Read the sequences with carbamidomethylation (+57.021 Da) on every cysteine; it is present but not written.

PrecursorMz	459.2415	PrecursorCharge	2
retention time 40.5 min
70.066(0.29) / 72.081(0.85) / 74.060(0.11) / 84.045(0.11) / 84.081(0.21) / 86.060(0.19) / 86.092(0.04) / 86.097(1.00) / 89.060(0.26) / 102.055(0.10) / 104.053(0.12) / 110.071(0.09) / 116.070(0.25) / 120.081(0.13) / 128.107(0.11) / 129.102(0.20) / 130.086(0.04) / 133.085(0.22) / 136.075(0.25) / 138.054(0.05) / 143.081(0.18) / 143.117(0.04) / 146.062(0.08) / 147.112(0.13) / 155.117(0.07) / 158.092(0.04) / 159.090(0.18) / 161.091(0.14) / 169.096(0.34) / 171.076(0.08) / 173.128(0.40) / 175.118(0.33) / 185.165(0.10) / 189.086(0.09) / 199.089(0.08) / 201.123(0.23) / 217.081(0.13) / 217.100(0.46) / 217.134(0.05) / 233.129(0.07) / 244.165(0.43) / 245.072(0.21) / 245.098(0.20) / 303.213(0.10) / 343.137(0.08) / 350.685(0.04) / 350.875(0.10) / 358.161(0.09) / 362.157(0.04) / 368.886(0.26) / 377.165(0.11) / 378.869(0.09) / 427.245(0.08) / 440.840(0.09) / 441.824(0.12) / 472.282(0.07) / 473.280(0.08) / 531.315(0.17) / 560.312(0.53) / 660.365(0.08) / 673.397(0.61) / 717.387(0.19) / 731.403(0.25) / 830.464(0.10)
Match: unidentified
Observed mass: 916.468 Da

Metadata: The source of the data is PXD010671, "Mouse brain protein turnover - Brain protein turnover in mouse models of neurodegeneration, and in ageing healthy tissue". This sample is of Mus musculus origin. Sample details: medium: heavy lysine (13C6-lysine) diet. Proteins were subjected to digestion with trypsin. The spectra come from Q Exactive, and fragmentation was by HCD.